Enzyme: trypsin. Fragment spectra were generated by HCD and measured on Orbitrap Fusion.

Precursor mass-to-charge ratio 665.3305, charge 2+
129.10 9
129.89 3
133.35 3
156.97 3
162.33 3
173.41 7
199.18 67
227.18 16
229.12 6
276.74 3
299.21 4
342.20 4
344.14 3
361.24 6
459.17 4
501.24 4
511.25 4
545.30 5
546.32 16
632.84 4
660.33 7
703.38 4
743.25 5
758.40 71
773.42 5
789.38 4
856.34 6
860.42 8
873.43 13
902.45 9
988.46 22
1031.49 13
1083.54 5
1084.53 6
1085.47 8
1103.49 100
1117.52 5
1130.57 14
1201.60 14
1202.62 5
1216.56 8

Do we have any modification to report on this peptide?
The answer is no.

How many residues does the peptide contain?
12 amino acid residues.

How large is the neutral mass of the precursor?
In daltons, 1328.646, from (m/z − 1.00728) × 2.

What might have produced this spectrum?
LIDDDPDGQLTK, near certain, 99%

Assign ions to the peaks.
1103.49 = y10, 758.40 = y7, 199.18 = a2, 988.46 = y9, 546.32 = y5, 227.18 = b2, 873.43 = y8, 129.10 = y1-H2O, 1085.47 = y10-H2O, 1216.56 = y11, 361.24 = y3, 229.12 = internal-ID, 459.17 = internal-IDDD, 511.25 = internal-PDGQL, 342.20 = b3

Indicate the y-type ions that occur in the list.
y3, y5, y7, y8, y9, y10 and y11.

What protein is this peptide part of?
Acyl-CoA dehydrogenase (acdA3, A0A0D8FWK1), residues 324 to 335.

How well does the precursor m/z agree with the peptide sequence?
Calculation gives m/z 665.3303, hence an error of +0.4 ppm.